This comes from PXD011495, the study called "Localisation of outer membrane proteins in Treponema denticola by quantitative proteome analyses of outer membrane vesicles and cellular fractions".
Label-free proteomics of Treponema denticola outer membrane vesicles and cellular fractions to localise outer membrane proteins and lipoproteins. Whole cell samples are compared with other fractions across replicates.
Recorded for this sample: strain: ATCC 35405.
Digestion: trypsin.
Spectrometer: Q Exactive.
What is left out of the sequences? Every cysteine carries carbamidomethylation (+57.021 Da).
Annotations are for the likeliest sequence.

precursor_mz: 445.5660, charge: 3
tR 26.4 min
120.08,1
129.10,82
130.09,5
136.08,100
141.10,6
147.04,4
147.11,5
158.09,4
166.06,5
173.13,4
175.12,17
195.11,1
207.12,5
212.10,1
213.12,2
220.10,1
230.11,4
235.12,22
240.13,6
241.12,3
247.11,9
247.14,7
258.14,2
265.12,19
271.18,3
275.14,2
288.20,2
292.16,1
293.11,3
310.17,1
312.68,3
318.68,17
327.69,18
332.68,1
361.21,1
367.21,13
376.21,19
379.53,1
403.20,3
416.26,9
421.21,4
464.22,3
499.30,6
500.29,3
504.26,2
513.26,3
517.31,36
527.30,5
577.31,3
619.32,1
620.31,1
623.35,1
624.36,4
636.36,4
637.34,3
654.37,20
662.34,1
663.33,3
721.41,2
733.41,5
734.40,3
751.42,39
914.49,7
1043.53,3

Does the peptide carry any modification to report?
Negative.

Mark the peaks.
[(175.12, "y1"), (288.20, "y2"), (416.26, "y3"), (517.31, "y4"), (654.37, "y5"), (327.69, "y5++"), (751.42, "y6"), (376.21, "y6++"), (914.49, "y7"), (1043.53, "y8"), (292.16, "b2"), (421.21, "b3"), (158.09, "y1-NH3"), (271.18, "y2-NH3"), (499.30, "y4-H2O"), (500.29, "y4-NH3"), (636.36, "y5-H2O"), (637.34, "y5-NH3"), (318.68, "y5-H2O++"), (733.41, "y6-H2O"), (734.40, "y6-NH3"), (367.21, "y6-H2O++"), (513.26, "y8-H2O++"), (577.31, "y9-H2O++"), (275.14, "b2-NH3"), (403.20, "b3-H2O"), (207.12, "int(PH-CO)"), (212.10, "int(TQ-H2O)"), (230.11, "int(TQ)"), (235.12, "int(PH)"), (240.13, "int(KE-H2O)"), (258.14, "int(KE)"), (265.12, "int(EY-CO)"), (293.11, "int(EY)"), (464.22, "int(PHTQ)"), (136.08, "imm. Y")]

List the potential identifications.
YKEYPHTQIR, very high

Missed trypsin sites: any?
Cleavage was missed after K2, for a total of 1.

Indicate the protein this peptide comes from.
Uncharacterized protein (TDE_2416, Q73JK2), residues 122 to 131.

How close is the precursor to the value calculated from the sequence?
That is an error of -1.3 ppm, since the calculated m/z is 445.5666.

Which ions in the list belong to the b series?
b2 and b3.